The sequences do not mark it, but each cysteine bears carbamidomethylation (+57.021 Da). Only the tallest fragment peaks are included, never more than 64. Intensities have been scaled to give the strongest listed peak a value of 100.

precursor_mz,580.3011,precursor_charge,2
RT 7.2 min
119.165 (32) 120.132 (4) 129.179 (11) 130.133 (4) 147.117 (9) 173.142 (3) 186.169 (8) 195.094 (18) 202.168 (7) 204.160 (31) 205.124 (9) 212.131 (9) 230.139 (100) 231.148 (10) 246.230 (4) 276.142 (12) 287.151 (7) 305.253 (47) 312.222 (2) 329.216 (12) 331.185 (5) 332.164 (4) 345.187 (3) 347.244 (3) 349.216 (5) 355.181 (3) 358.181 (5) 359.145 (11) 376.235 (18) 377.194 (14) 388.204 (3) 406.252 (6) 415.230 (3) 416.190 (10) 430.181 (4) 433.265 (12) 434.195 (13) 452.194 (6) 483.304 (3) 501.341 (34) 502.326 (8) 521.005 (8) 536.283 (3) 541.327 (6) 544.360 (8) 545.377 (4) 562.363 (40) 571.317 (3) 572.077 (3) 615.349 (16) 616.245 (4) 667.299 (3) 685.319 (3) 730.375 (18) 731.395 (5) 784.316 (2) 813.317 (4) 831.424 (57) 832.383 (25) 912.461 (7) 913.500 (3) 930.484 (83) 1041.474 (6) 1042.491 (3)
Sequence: TQVTN[+0.9840]NPGTVK (0.95)
PTMs: deamidation on N5 | Molecular formula: C48H82N14O19 | Precursor mass error: -0.4 ppm | Matched intensity: 23% | Cleavages seen: 4 of 10 | Measured neutral mass: 1158.588 Da
Matched peaks: y3-18 (329.216) | y6 (615.349) | y7 (730.375) | y8 (831.424) | y9 (930.484)

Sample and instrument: The sample is from Homo sapiens. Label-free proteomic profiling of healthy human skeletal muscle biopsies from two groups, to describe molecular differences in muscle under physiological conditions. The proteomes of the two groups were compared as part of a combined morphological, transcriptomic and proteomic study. Recorded for this sample: material: skeletal muscle biopsy; clinical group: healthy (no neuromuscular disorder); extract: whole tissue protein lysate, tryptic digest. The proteins had been digested by trypsin. Acquisition: HCD on Orbitrap Fusion Lumos.